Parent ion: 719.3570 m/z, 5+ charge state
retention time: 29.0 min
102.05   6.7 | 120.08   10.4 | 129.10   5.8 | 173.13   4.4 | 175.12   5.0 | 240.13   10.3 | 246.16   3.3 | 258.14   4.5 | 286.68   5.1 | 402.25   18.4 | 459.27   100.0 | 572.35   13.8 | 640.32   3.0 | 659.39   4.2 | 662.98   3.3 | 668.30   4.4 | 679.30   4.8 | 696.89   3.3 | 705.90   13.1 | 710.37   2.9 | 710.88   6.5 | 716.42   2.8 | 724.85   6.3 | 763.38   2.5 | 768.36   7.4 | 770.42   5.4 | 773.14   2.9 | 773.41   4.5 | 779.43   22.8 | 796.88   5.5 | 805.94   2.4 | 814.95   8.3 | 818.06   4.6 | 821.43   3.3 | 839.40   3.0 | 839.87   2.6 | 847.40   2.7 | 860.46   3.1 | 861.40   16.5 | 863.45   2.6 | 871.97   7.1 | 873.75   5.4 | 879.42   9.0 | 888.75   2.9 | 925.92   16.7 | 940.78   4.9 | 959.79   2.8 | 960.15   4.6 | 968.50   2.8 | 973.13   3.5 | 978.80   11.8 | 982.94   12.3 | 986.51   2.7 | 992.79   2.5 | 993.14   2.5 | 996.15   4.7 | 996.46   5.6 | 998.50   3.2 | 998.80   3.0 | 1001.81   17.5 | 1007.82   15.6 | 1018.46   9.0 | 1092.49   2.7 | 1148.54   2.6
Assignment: GSIMGDKTRMEELSGEENAFIRPSPSGGSLGGVAR [confident]
Chemical formula: C149H246N46O53S2; Monoisotopic mass: 3591.7410 Da; Intensity explained: 78%; Bonds covered: 22 of 34; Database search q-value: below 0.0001; Source protein: LAO/AO transport system ATPase (Amuc_2020, B2UP59); Residues the ladder does not order: G1-I3, M4-E12, P23-S24, G32-V33
Ions assigned:
* 102.05 = imm E
* 120.08 = imm F
* 175.12 = y1
* 240.13 = b3-18
* 246.16 = y2
* 258.14 = b3
* 286.68 = y6(2+)
* 402.25 = y4
* 459.27 = y5
* 572.35 = y6
* 659.39 = y7
* 668.30 = b12(2+)
* 679.30 = b19(3+)
* 696.89 = y15-18(2+)
* 705.90 = y15(2+)
* 716.42 = y8
* 724.85 = b13(2+)
* 768.36 = b14(2+)
* 770.42 = y16-18(2+)
* 779.43 = y16(2+)
* 796.88 = b15(2+)
* 805.94 = y17-18(2+)
* 814.95 = y17(2+)
* 818.06 = b22(3+)
* 860.46 = y10
* 861.40 = b16(2+)
* 863.45 = y18-17(2+)
* 871.97 = y18(2+)
* 879.42 = b24(3+)
* 925.92 = b17(2+)
* 940.78 = b26(3+)
* 959.79 = b27(3+)
* 978.80 = b28(3+)
* 982.94 = b18(2+)
* 1007.82 = b29(3+)
* 1018.46 = b19(2+)
* 1148.54 = b21(2+)

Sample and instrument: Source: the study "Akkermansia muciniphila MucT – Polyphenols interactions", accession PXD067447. The sample was prepared from Akkermansia muciniphila ATCC BAA-835. The sample: strain: MucT (ATCC BAA-835); material: cells; medium: basal medium; treatment: vehicle control; time: 21 h. Peptides were produced with trypsin as the protease. Mass spectrometer: Orbitrap Exploris 480. Fragmentation method: HCD.